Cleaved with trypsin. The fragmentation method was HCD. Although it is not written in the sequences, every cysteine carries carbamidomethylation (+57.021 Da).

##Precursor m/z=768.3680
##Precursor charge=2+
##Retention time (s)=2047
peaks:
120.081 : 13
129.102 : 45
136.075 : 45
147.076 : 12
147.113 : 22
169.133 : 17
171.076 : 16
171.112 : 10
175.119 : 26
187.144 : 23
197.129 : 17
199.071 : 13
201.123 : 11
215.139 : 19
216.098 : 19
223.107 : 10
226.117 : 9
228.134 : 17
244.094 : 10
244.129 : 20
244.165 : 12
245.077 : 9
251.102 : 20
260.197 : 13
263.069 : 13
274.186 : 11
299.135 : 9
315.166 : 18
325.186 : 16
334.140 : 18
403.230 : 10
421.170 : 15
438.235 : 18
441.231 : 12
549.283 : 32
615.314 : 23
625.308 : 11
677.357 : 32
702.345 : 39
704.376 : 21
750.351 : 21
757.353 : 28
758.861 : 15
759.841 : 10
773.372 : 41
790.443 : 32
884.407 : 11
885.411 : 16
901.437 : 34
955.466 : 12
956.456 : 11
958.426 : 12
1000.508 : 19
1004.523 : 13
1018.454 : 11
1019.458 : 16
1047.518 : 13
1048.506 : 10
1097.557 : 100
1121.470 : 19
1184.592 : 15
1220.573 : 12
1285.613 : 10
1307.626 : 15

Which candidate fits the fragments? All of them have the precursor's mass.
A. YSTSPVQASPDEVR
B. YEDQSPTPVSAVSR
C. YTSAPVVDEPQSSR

A

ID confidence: very strong
Fragment ions: imm Y 136.075, y1 175.119, a2 223.107, b2 251.102, y2 274.186, internal PVQ 325.186, b3-H2O 334.140, y3 403.230, b4-H2O 421.170, y10^2 549.283, y5 615.314, y6 702.345, y7 773.372, y8-NH3 884.407, y8 901.437, y9 1000.508, y10 1097.557, y11 1184.592